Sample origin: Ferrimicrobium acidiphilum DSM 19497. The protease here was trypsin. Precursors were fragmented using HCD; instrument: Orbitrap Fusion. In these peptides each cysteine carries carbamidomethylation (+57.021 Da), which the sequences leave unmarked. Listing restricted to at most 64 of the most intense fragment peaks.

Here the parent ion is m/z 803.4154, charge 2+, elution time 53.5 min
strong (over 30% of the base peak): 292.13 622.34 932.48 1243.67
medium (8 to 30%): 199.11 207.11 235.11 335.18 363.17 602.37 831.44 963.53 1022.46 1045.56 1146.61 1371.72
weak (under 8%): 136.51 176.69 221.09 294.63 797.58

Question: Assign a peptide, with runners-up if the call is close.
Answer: SFGAPTITNDGVSIAR
Assignment confidence: 0.99
Next best: n/a

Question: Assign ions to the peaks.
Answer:
internal PT	199.11
a2	207.11
b2	235.11
b3	292.13
b4	363.17
y6	602.37
y12 2+	622.34
y8	831.44
y9	932.48
y10	1045.56
y11	1146.61
y12	1243.67
y14	1371.72